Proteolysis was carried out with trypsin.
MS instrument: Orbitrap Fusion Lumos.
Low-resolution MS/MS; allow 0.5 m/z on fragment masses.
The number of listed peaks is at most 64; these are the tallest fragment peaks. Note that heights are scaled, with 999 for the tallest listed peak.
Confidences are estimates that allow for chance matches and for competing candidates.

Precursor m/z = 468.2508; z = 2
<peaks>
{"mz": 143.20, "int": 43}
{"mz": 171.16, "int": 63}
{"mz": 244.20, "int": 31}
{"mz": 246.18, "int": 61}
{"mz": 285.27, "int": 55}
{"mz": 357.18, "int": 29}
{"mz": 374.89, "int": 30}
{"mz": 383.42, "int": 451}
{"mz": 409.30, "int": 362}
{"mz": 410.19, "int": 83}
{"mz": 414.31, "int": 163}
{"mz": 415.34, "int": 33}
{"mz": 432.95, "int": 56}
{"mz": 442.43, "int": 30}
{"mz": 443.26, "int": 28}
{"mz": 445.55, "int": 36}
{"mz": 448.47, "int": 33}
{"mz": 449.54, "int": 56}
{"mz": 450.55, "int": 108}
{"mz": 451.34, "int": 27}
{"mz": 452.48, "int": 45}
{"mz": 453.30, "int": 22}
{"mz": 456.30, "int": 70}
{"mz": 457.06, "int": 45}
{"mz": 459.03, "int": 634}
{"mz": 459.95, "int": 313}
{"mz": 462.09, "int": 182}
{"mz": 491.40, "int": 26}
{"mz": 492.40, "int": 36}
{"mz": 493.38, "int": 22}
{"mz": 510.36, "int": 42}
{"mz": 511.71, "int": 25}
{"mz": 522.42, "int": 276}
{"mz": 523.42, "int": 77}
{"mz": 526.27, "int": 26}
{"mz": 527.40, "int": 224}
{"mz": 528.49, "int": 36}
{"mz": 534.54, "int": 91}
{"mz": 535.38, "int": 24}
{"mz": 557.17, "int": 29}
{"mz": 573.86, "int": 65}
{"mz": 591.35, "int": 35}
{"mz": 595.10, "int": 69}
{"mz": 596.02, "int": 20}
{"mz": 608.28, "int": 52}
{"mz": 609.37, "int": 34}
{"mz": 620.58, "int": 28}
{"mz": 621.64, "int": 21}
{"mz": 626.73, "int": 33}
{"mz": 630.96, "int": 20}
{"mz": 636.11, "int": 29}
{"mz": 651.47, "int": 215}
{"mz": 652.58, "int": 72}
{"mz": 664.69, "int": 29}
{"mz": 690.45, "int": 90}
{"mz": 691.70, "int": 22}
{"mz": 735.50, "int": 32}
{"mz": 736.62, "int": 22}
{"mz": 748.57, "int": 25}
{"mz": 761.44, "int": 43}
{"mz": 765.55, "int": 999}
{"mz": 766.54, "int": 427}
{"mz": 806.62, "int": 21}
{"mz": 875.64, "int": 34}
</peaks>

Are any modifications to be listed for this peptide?
No.

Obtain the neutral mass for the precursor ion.
Taking the proton mass 1.00728 off the m/z and then multiplying by 2 gives 934.487 Da.

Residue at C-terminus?
R, that is, arginine.

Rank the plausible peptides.
AVNEIYAR (almost certain)

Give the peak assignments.
  246.18 y2
  409.30 y3
  522.42 y4
  651.47 y5
  765.55 y6
  383.42 y6^2
  171.16 b2
  285.27 b3
  414.31 b4
  527.40 b5
  690.45 b6
  761.44 b7
  510.36 b5-NH3
  143.20 a2
  459.03 prec-H2O^2
  410.19 y3 M+1
  415.34 b4 M+1
  523.42 y4 M+1
  528.49 b5 M+1
  652.58 y5 M+1
  766.54 y6 M+1

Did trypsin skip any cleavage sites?
Missed cleavages: none.

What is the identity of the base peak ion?
It is y6 at m/z 765.55: the last 6 residues (NEIYAR), charge 1+.